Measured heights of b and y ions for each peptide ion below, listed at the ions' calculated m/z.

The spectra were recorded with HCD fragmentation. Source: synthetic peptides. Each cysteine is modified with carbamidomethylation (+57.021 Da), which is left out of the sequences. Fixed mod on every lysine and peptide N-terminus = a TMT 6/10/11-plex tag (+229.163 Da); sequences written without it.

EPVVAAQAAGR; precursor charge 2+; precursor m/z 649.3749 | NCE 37
175.119 15 y1
232.140 3 y2
303.178 4 y3
359.213 100 b1
374.215 5 y4
456.266 6 b2
470.272 2 y10²⁺
502.273 3 y5
555.334 14 b3
573.310 7 y6
644.347 14 y7
654.402 20 b4
725.440 16 b5
743.416 12 y8
796.477 12 b6
842.484 5 y9
924.535 5 b7
939.537 85 y10
995.572 3 b8
1066.609 1 b9
1123.631 3 b10

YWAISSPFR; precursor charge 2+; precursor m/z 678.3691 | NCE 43
175.119 86 y1
322.187 2 y2
393.234 78 b1
419.240 27 y3
506.272 14 y4
579.313 57 b2
593.304 16 y5
650.350 100 b3
706.388 11 y6
763.434 30 b4
777.425 21 y7
850.466 18 b5
937.498 5 b6
963.505 21 y8
1181.619 4 b8

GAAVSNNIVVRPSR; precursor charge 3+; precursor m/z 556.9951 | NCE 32
175.119 59 y1
258.156 4 y4²⁺
262.151 2 y2
287.192 10 b1
307.690 9 y5²⁺
357.224 14 y6²⁺
358.229 18 b2
359.204 61 y3
413.767 10 y7²⁺
429.266 52 b3
470.788 10 y8²⁺
515.305 8 y4
527.809 9 y9²⁺
528.334 99 b4
571.325 20 y10²⁺
614.373 20 y5
615.366 52 b5
620.860 14 y11²⁺
655.891 41 b11²⁺
656.378 50 y12²⁺
691.897 19 y13²⁺
713.442 39 y6
729.409 64 b6
747.933 71 b13²⁺
843.452 100 b7
956.536 15 b8
1055.605 6 b9
1141.644 4 y10

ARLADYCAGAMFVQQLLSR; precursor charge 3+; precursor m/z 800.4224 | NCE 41
175.119 29 y1
229.158 9 b2²⁺
262.151 11 y2
375.235 8 y3
378.732 100 b5²⁺
460.264 8 b6²⁺
488.319 9 y4
540.279 19 b7²⁺
575.797 20 b8²⁺
604.308 61 b9²⁺
616.378 22 y5
639.827 45 b10²⁺
705.347 16 b11²⁺
744.436 20 y6
756.457 30 b5
843.505 23 y7
990.573 22 y8
1121.614 9 y9
1249.672 10 y11

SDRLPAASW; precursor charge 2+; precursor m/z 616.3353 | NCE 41
205.097 100 y1
292.129 72 y2
317.202 17 b1
351.211 10 b4²⁺
363.166 7 y3
399.737 24 b5²⁺
432.229 83 b2
435.256 41 b6²⁺
470.774 28 b7²⁺
514.290 34 b8²⁺
531.256 45 y5
588.330 41 b3
644.340 7 y6
701.414 7 b4
800.441 66 y7
869.504 21 b6
915.468 10 y8
940.541 14 b7
1027.573 7 b8

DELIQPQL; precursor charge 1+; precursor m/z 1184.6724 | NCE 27
260.160 1 y2
345.197 3 b1
357.213 6 y3
474.240 7 b2
485.272 2 y4
587.324 18 b3
700.408 38 b4
828.466 100 b5
925.519 2 b6
1053.578 6 b7

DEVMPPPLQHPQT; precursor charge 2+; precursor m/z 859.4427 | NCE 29
248.124 5 y2
345.177 52 y3
474.240 20 b2
482.236 14 y4
573.308 34 b3
610.294 3 y5
687.358 25 b10²⁺
704.349 100 b4
735.884 4 b11²⁺
799.914 13 b12²⁺
801.401 19 b5
820.431 4 y7
898.454 4 b6
917.484 7 y8
1014.537 20 y9
1108.591 9 b8
1145.577 3 y10
1236.650 22 b9
1373.708 10 b10

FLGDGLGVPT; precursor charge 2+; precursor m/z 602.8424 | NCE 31
217.118 100 y2
377.239 4 b1
490.323 5 b2
547.344 2 b3
662.371 14 b4
719.393 18 b5
832.477 13 b6
889.498 98 b7
988.567 64 b8

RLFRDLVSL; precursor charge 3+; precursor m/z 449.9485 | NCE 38
132.102 62 y1
193.639 15 b1²⁺
219.134 58 y2
386.271 8 b1
401.766 15 b4²⁺
459.280 100 b5²⁺
515.822 46 b6²⁺
565.356 23 b7²⁺
608.872 8 b8²⁺
962.567 4 y8

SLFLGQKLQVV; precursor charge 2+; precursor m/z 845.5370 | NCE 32
317.202 13 b1
430.286 16 b2
577.355 22 b3
616.892 21 b7²⁺
673.434 30 b8²⁺
690.439 18 b4
737.463 100 b9²⁺
747.460 5 b5
786.997 64 b10²⁺
815.555 7 y5
875.519 7 b6
943.614 4 y6
1000.635 20 y7
1113.719 10 y8
1232.777 3 b7
1260.788 10 y9
1345.861 2 b8
1373.872 3 y10

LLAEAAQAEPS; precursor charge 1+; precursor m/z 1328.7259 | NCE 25
343.254 2 b1
456.338 5 b2
527.375 6 b3
656.418 13 b4
727.455 16 b5
798.492 22 b6
926.551 29 b7
997.588 35 b8
1126.631 100 b9
1223.683 2 b10

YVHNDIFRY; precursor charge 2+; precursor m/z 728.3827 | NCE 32
338.182 6 y2
372.206 9 b4²⁺
393.234 62 b1
429.719 100 b5²⁺
482.735 7 y7²⁺
485.251 8 y3
486.261 20 b6²⁺
492.302 49 b2
559.795 6 b7²⁺
598.335 98 y4
629.361 30 b3
637.846 32 b8²⁺
713.362 12 y5
743.404 8 b4
827.405 24 y6
858.431 100 b5
964.464 61 y7
971.515 17 b6
1063.532 54 y8
1118.583 14 b7